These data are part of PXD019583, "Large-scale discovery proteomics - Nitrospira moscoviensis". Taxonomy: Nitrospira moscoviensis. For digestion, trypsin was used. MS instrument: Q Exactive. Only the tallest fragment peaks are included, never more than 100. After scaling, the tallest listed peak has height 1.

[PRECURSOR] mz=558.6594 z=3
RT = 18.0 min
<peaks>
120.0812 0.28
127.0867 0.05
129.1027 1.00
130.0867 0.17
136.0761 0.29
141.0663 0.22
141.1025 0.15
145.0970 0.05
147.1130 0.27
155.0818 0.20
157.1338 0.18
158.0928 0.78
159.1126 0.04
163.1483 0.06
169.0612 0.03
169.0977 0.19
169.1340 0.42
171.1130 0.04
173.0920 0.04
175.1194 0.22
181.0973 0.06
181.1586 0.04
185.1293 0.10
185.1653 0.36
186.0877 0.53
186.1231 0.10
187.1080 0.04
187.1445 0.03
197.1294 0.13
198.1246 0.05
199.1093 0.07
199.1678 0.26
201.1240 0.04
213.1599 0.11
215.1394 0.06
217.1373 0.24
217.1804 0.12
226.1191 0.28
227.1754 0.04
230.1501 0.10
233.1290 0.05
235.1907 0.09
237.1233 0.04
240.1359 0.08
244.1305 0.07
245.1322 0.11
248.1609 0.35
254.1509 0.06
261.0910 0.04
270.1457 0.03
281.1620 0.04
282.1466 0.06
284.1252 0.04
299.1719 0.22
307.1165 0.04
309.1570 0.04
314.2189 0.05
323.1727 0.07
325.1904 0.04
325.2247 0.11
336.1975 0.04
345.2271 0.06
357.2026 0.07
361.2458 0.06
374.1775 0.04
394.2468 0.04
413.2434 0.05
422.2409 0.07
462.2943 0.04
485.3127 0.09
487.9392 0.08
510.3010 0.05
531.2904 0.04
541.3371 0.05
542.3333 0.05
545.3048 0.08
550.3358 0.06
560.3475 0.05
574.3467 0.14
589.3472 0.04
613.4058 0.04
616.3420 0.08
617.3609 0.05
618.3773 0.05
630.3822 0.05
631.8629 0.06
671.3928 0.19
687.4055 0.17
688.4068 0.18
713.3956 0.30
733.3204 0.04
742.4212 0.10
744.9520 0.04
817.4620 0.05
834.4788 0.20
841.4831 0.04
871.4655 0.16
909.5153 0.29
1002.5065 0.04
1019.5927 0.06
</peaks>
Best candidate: NAILDKK[Carbamidomethyl]FGAPTITK
Probability correct: 90%
Modifications: carbamidomethylation on K7; Elemental formula: C76H128N20O22; Monoisotopic mass: 1672.9512 Da; Error: +3.1 ppm; Source protein: Chaperonin GroEL (groEL, A0A0K2G9S5); Residues: 36-50; Species: Nitrospira moscoviensis; Precursor neutral mass: 1672.956 Da; Order not shown by the fragments: N1-A2, A10-P11
Peak identities: 147.1130 is y1, 248.1609 is y2, 361.2458 is y3, 462.2943 is y4, 630.3822 is y6, 687.4055 is y7, 834.4788 is y8, 1019.5927 is y9, 510.3010 is y9^2, 574.3467 is y10^2, 631.8629 is y11^2, 688.4068 is y12^2, 744.9520 is y13^2, 186.0877 is b2, 299.1719 is b3, 129.1027 is y1-H2O, 130.0867 is y1-NH3, 230.1501 is y2-H2O, 541.3371 is y5-H2O, 169.0612 is b2-NH3, 281.1620 is b3-H2O, 282.1466 is b3-NH3, 394.2468 is b4-H2O, 158.0928 is a2, 226.1191 is int. GAP, 270.1457 is int. APT, 413.2434 is int. AILD, 542.3333 is int. LDKK[Carbamidomethyl], 120.0812 is imm F